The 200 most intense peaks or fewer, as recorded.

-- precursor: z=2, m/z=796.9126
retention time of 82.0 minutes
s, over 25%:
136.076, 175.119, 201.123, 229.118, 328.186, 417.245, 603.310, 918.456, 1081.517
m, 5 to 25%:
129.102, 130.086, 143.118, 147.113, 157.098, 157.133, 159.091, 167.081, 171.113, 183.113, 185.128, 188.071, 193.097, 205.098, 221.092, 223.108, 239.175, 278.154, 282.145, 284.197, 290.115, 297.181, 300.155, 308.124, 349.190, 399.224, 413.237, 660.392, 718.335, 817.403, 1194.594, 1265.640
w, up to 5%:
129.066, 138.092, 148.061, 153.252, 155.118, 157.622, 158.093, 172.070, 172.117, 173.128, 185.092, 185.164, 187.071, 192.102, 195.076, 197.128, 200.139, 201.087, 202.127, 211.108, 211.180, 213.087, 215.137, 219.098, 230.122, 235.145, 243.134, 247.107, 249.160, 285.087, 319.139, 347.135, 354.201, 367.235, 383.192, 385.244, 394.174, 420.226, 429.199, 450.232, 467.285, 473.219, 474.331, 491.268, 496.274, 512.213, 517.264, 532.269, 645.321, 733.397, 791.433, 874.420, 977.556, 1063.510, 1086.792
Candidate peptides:
  VEVALYTVDADLER | confident
Chemical formula: C70H113N17O25
Calculated monoisotopic mass: 1591.8094 Da
Error: +0.8 ppm
Matched intensity: 68%
Backbone bonds with an ion: 11 of 13
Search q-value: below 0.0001
Source protein: Polyribonucleotide nucleotidyltransferase (pnp, A0A0B6AVR9)
Neutral mass: 1591.811 Da
Order not shown by the fragments: V1-E2, L12-E13
Annotated peaks:
136.076 imm Y
143.118 int. VA-CO
157.133 int. AL-CO
158.093 y1-NH3
171.113 int. VA
172.117 int. VA isotope
175.119 y1
185.128 int. AL
187.071 int. DA
201.123 a2
202.127 a2 isotope
211.108 b2-H2O
215.137 int. LE-CO
229.118 b2
230.122 b2 isotope
243.134 int. LE
282.145 int. EVA-H2O
284.197 int. VAL
300.155 int. EVA
328.186 b3
399.224 b4
413.237 int. EVAL
417.245 y3
429.199 int. ADLE
532.269 y4
603.310 y5
718.335 y6
817.403 y7
918.456 y8
1063.510 y9-H2O
1081.517 y9
1194.594 y10
1265.640 y11

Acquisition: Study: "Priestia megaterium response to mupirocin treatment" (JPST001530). The sample under study is from Priestia megaterium NBRC 15308 = ATCC 14581. The protease used was trypsin. Instrument = Q Exactive.